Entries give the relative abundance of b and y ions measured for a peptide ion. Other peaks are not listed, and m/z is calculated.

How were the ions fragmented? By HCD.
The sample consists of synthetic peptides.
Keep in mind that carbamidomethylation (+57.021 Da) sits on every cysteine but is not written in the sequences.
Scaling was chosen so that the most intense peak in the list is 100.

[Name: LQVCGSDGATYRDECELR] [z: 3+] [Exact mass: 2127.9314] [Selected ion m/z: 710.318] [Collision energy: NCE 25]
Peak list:
    242.150  36 b2
    288.203  2 y2
    341.218  9 b3
    501.249  1 b4
    685.312  9 y11++
    742.825  3 y12++
    786.341  3 y13++
    814.852  24 y14++
    894.867  57 y15++
    944.402  100 y16++
    1008.431  1 y17++
//

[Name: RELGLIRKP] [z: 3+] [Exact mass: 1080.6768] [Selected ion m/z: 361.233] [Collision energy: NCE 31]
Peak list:
    116.071  32 y1
    244.166  5 y2
    257.179  5 y4++
    286.151  48 b2
    399.235  16 b3
    400.267  32 y3
    419.767  9 b7++
    456.257  100 b4
    483.814  34 b8++
    513.351  67 y4
    569.341  24 b5
    626.435  12 y5
    683.456  18 y6
//

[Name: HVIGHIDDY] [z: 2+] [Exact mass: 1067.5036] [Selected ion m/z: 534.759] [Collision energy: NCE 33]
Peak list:
    182.081  51 y1
    237.135  85 b2
    272.653  69 b5++
    297.108  20 y2
    329.195  9 b6++
    350.219  12 b3
    386.709  92 b7++
    407.240  45 b4
    412.135  6 y3
    444.222  90 b8++
    525.219  4 y4
    544.299  100 b5
    657.383  12 b6
    662.278  15 y5
    719.299  18 y6
    832.384  34 y7
    931.452  15 y8
//

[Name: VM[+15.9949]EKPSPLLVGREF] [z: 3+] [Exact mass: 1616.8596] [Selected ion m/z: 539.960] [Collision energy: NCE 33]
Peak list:
    166.086  25 y1
    247.111  12 b2
    301.154  3 b5++
    304.164  7 y5++
    344.670  2 b6++
    360.706  2 y6++
    376.154  6 b3
    393.197  30 b7++
    449.739  17 b8++
    451.230  2 y3
    465.774  5 y8++
    504.249  3 b4
    506.281  5 b9++
    508.251  75 y4
    557.816  2 y10++
    601.301  3 b5
    607.320  100 y5
    621.864  3 y11++
    686.385  3 y12++
    688.333  10 b6
    720.404  68 y6
    759.903  9 y13++
    833.488  11 y7
    898.470  18 b8
    930.541  4 y8
    1011.554  5 b9
    1114.625  8 y10
//

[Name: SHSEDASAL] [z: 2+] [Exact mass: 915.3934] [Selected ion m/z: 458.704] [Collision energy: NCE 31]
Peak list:
    132.102  100 y1
    203.139  34 y2
    225.098  57 b2
    312.130  16 b3
    357.638  3 b7++
    441.173  14 b4
    556.200  41 b5
    627.237  36 b6
    714.269  31 b7
    785.306  14 b8
//

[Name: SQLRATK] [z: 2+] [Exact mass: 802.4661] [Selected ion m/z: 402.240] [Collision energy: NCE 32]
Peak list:
    147.113  29 y1
    216.098  43 b2
    243.145  2 b4++
    248.160  8 y2
    294.695  2 y5++
    319.198  6 y3
    329.182  3 b3
    358.724  12 y6++
    475.299  20 y4
    485.283  13 b4
    556.320  11 b5
    588.383  100 y5
    657.368  24 b6
    716.441  8 y6
//

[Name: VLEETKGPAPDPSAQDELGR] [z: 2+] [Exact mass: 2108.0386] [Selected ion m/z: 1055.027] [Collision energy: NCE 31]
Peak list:
    175.119  2 y1
    213.160  10 b2
    232.140  3 y2
    342.202  6 b3
    345.224  4 y3
    471.245  6 b4
    474.267  10 y4
    572.293  8 b5
    589.294  2 y5
    592.781  4 y11++
    700.388  5 b6
    705.336  3 y14++
    717.353  2 y6
    757.409  15 b7
    769.384  15 y15++
    788.390  3 y7
    819.908  11 y16++
    854.462  2 b8
    875.422  2 y8
    884.429  4 y17++
    925.499  6 b9
    948.950  6 y18++
    972.474  100 y9
    1005.492  2 y19++
    1087.501  2 y10
    1137.579  17 b11
    1184.554  24 y11
    1255.591  3 y12
    1352.644  27 y13
    1409.666  50 y14
    1537.760  5 y15
    1635.786  1 b16
    1638.808  3 y16
//

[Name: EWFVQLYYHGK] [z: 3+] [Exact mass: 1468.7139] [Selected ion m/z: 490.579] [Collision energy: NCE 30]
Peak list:
    147.113  5 y1
    204.134  24 y2
    252.632  4 y4++
    316.129  12 b2
    334.164  19 y5++
    341.193  45 y3
    390.706  12 y6++
    454.735  18 y7++
    463.198  8 b3
    504.257  79 y4
    562.266  5 b4
    577.803  24 y9++
    667.320  83 y5
    780.404  100 y6
    908.462  52 y7
    1007.531  5 y8
//

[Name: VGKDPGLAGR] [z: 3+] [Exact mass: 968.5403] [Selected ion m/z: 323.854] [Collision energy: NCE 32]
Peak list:
    157.097  2 b2
    175.119  21 y1
    232.140  19 y2
    285.192  1 b3
    285.672  7 y6++
    303.178  55 y3
    400.219  17 b4
    416.262  15 y4
    473.283  19 y5
    554.293  8 b6
    570.336  100 y6
    667.377  2 b7
    685.363  7 y7
//

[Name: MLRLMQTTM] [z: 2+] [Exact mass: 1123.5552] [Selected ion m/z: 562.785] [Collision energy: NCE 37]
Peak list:
    150.058  100 y1
    245.132  15 b2
    251.106  52 y2
    401.233  40 b3
    514.317  18 b4
    645.357  88 b5
    773.416  73 b6
    874.464  28 b7
    880.438  12 y7
    975.511  11 b8
//